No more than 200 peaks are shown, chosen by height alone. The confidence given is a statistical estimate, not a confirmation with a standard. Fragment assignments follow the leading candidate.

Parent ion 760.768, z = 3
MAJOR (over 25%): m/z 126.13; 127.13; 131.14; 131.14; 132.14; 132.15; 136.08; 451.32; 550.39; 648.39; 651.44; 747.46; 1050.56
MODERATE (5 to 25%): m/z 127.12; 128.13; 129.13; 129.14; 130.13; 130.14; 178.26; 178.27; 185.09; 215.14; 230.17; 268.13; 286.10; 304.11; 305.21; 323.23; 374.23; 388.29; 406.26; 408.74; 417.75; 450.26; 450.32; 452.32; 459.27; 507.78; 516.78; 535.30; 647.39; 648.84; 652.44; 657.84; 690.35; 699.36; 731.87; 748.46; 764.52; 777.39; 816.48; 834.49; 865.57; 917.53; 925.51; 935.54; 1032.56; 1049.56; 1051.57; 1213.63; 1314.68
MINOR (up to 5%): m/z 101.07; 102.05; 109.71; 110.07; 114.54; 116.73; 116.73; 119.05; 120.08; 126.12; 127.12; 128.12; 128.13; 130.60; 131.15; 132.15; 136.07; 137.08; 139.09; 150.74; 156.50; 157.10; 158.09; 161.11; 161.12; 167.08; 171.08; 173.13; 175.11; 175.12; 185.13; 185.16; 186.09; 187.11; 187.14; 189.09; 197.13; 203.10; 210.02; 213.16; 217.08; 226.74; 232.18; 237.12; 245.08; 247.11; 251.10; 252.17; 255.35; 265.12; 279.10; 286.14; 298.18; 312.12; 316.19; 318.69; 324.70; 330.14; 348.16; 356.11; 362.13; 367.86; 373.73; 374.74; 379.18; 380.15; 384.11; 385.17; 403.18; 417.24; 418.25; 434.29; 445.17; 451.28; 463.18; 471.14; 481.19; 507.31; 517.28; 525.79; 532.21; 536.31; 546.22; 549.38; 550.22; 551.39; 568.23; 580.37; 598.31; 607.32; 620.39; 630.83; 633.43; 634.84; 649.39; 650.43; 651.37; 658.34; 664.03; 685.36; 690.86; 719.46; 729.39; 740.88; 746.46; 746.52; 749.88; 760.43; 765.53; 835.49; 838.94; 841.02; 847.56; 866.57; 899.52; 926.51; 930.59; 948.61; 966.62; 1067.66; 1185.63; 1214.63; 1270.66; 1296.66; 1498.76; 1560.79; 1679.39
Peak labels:
451.32 → y1
550.39 → y2
651.44 → y3
764.52 → y4
865.57 → y5
966.62 → y6
1067.66 → y7
406.26 → b1
535.30 → b2
648.39 → b3
747.46 → b4
834.49 → b5
935.54 → b6
1050.56 → b7
1213.63 → b8
1314.68 → b9
434.29 → y1-NH3
633.43 → y3-H2O
847.56 → y5-H2O
948.61 → y6-H2O
816.48 → b5-H2O
917.53 → b6-H2O
1032.56 → b7-H2O
1296.66 → b9-H2O
1498.76 → b11-H2O
507.31 → a2
620.39 → a3
719.46 → a4
1185.63 → a8
171.08 → internal ST-H2O
175.11 → internal TT-CO
185.09 → internal TT-H2O
185.16 → internal IV-CO
187.11 → internal VS
187.14 → internal TL-CO
189.09 → internal ST
197.13 → internal TL-H2O
203.10 → internal TT
213.16 → internal IV
215.14 → internal TL
217.08 → internal TD
237.12 → internal YT-CO
247.11 → internal YT-H2O
251.10 → internal DY-CO
265.12 → internal YT
279.10 → internal DY
286.10 → internal STD-H2O
298.18 → internal TTL-H2O
304.11 → internal STD
316.19 → internal TTL
362.13 → internal TDY-H2O
380.15 → internal TDY
403.18 → internal VSTD
481.19 → internal TDYT
102.05 → Imm-E
136.08 → Imm-Y
305.21 → intact tag
126.12 → tag reporter
126.13 → tag reporter
127.12 → tag reporter
127.12 → tag reporter
127.13 → tag reporter
128.12 → tag reporter
128.13 → tag reporter
128.13 → tag reporter
129.13 → tag reporter
129.14 → tag reporter
130.13 → tag reporter
130.14 → tag reporter
131.14 → tag reporter
131.14 → tag reporter
131.15 → tag reporter
132.14 → tag reporter
132.15 → tag reporter
132.15 → tag reporter
137.08 → Imm-Y isotope
452.32 → y1 isotope
536.31 → b2 isotope
551.39 → y2 isotope
649.39 → b3 isotope
652.44 → y3 isotope
748.46 → b4 isotope
765.53 → y4 isotope
835.49 → b5 isotope
866.57 → y5 isotope
1051.57 → b7 isotope
1214.63 → b8 isotope
Top candidate: [TMTpro]-TEIVSTDYTTTLTVK[TMTpro]
Estimated confidence: 0.99
PTMs: a TMTpro tag on the N-terminus and a TMTpro tag on K15 | Molecular formula: C89[13C]14H172N18[15N]4O34 | Monoisotopic mass: 2279.2757 Da | Bond coverage: 14 of 14 | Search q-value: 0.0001 | Source protein: Titin (Ttn, A2ASS6) | Location: 27625-27639 | Residues whose order the peaks leave open: none

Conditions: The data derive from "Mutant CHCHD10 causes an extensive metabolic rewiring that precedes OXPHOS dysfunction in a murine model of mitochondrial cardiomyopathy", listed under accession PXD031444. Material from Mus musculus was analysed. Sample conditions: material: heart. For digestion, trypsin was used. Measured on Orbitrap Fusion Lumos (HCD).